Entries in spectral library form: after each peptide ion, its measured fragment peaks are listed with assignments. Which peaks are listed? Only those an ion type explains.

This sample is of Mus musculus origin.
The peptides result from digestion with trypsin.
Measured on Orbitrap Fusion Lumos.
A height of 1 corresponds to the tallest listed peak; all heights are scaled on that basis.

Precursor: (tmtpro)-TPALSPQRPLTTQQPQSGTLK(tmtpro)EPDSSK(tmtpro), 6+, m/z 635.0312
574.3545=1.00 b3+
406.2641=0.70 b1+
451.3228=0.50 y1+
837.4691=0.42 y5+
625.3874=0.35 y3+
305.2159=0.35 cleaved tag
101.0714=0.35 Imm-Q
226.1200=0.34 internal PQ
687.4393=0.31 b4+
538.3569=0.29 y2+
848.4973=0.23 b13++
740.4154=0.19 y4+
775.4648=0.18 b12-H2O++
912.5287=0.17 b14++
774.4705=0.16 b5+
213.0881=0.16 internal PD
784.4597=0.15 b12++
419.2388=0.12 y5++
562.3577=0.12 internal K(tmtpro)E
546.3615=0.11 a3+
699.9126=0.11 y7++
733.9387=0.10 b11++
819.4617=0.10 y5-H2O+
879.5086=0.09 y11++ 13C
198.1244=0.09 internal PQ-CO
313.1528=0.08 internal SPQ
756.4646=0.08 y8++
185.0927=0.07 internal SP
578.3480=0.07 b8++
675.4360=0.07 internal LK(tmtpro)E
382.2209=0.07 internal PQR
230.1150=0.07 internal TQ
826.4795=0.07 y10-H2O++
966.5070=0.07 y6+
683.4224=0.06 b10++
878.9991=0.06 y11++
102.0554=0.06 Imm-E
1022.5781=0.06 b23+++
725.4305=0.06 b11-NH3++
378.2691=0.05 a1+
948.5024=0.05 y6-H2O+
410.2285=0.05 y5-H2O++
693.4049=0.05 internal PQRPLT
201.1246=0.05 internal LS
300.1201=0.05 internal PDS
659.4431=0.05 a4+
661.3793=0.04 y13+++
167.0820=0.04 internal SP-H2O
724.9296=0.04 b11-H2O++
269.6803=0.04 y2++
Probability: 99%

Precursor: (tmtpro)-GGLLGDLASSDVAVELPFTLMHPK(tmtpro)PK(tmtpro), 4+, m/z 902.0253
817.4785=1.00 b6+
532.3443=0.38 b3+
1077.7324=0.33 y4+
548.3756=0.30 y2+
451.3244=0.28 y1+
930.5684=0.23 b7+
110.0720=0.22 Imm-H
539.3720=0.16 y4++
645.4294=0.16 b4+
1001.5996=0.15 b8+
305.2164=0.11 cleaved tag
1290.7015=0.11 b11+
286.1421=0.10 internal LGD
530.3640=0.10 y2-H2O+
171.1141=0.09 internal GL
607.8999=0.09 y5++
346.1790=0.07 internal PFT
459.2616=0.07 internal LPFT
361.1353=0.07 internal ASSD
120.0819=0.06 Imm-F
229.1198=0.06 internal DL
780.9831=0.06 y8++ 13C
290.1006=0.05 internal SSD
419.2589=0.05 b2+
702.4514=0.05 b5+
980.6813=0.05 y3+
159.0775=0.05 internal AS
1088.6410=0.05 b9+
590.3037=0.05 internal PFTLM
328.1658=0.05 internal PFT-H2O
504.3525=0.05 a3+
245.1310=0.05 internal PF
1214.7832=0.04 y5+
673.4185=0.04 y6++
780.4882=0.04 y8++
215.1410=0.04 internal TL
217.1349=0.04 internal PF-CO
667.4282=0.04 internal HPK(tmtpro)
389.1668=0.04 internal SSDV
302.1353=0.04 internal SDV
197.1312=0.04 internal TL-H2O
201.1249=0.04 internal DL-CO
Probability: 99%

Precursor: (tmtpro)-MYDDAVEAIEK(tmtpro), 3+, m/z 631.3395
900.4113=1.00 b5+
829.3761=0.82 b4+
580.3642=0.55 y2+
451.3223=0.51 y1+
436.2557=0.20 b1+
305.2153=0.16 cleaved tag
693.4517=0.15 y3+
999.4923=0.14 b6+
714.3513=0.12 b3+
599.3224=0.11 b2+
102.0556=0.11 Imm-E
104.0535=0.10 Imm-M
136.0765=0.10 Imm-Y
764.4830=0.08 y4+
1128.5212=0.08 b7+
562.3526=0.07 y2-H2O+
872.4167=0.06 a5+
229.1196=0.06 internal VE
231.0638=0.05 internal DD
201.0880=0.04 internal EA
Probability: 99%